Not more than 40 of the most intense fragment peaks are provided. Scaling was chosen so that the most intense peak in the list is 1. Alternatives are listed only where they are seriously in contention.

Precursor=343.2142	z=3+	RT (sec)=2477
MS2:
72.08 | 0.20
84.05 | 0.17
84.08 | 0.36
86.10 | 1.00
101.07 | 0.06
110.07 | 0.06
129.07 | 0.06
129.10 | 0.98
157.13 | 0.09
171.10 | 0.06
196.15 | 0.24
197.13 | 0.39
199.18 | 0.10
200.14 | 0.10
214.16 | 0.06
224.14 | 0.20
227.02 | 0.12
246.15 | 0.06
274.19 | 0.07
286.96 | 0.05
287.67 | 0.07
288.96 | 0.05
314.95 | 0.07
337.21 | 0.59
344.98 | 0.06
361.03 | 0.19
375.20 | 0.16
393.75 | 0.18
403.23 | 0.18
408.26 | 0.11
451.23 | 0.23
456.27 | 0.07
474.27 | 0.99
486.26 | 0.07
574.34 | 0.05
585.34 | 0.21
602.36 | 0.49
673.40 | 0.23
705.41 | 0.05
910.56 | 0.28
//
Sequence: QLLAKAERV (99%)
Mods: none; Elemental formula: C45H82N14O13; Calculated monoisotopic mass: 1026.6186 Da; Precursor error: +2.1 ppm; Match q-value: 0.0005; Organism: Homo sapiens; Order not shown by the fragments: Q1-L2
Assigned peaks: immonium V (72.08); immonium E-18 (84.05); immonium K-17 (84.08); immonium L/I (86.10); a1 (101.07); internal-AK (200.14); a2 (214.16); b2-18 (224.14); y2 (274.19); y6^2 (337.21); y7^2 (393.75); y3 (403.23); b4-18 (408.26); y4 (474.27); y5-17 (585.34); y5 (602.36); y6 (673.40); b8 (910.56)

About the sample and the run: The analysed material came from Homo sapiens. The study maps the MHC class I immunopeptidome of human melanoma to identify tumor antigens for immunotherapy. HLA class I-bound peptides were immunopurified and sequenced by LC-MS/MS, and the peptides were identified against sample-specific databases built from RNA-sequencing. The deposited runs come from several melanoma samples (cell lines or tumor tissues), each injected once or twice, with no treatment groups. Sample details: extract: MHC class I immunoprecipitated peptides. Data were acquired on peptides that had not been treated with a protease. The measurements were made on orbitrap.